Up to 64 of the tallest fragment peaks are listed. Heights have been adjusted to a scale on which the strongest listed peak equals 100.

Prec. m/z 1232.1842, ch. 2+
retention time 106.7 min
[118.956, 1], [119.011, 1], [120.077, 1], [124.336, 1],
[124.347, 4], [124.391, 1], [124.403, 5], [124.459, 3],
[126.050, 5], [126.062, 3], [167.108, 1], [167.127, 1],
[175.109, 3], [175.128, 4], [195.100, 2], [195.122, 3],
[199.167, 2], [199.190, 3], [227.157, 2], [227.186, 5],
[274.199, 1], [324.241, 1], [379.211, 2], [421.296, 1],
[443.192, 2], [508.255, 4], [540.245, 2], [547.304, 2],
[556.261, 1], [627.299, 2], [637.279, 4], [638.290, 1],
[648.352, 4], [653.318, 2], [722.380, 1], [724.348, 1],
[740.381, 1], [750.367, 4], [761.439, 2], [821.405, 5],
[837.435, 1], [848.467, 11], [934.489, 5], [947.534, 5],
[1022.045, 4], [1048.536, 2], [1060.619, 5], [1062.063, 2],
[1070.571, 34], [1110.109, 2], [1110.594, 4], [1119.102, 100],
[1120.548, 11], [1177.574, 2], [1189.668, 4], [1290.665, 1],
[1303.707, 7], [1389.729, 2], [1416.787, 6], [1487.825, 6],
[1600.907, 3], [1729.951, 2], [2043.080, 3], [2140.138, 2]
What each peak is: 1119.102 y(20)++, 1070.571 y(19)++, 848.467 y(7), 1303.707 y(11), 1487.825 y(13), 1416.787 y(12), 1060.619 y(9), 947.534 y(8), 648.352 y(5), 1110.594 y(20)-NH3++, 1022.045 y(18)++, 1189.668 y(10), 2043.080 y(18), 1600.907 y(14), 761.439 y(6), 547.304 y(4), 1729.951 y(15), 653.318 PPSEEL internal, 1062.063 y(19)-NH3++, 2140.138 y(19), 627.299 PSEELA internal, 556.261 PSEEL internal
Proposed sequence: LLPPPSEELALNELVSLTC(+57.02)LVR (confidence 50%); else LIPPPSEELALNELVSLTC(+57.02)LVR (confidence 50%)
The I/L forms fit the peaks equally well.
Precursor neutral mass: 2462.354 Da

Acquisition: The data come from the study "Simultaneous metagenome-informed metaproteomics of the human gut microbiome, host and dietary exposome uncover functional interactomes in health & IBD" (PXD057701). The study covers Homo sapiens and Mus musculus. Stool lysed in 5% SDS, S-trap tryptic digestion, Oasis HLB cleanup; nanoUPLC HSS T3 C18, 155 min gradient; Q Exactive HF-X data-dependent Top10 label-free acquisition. The digesting enzyme was trypsin. Peptides were fragmented with HCD.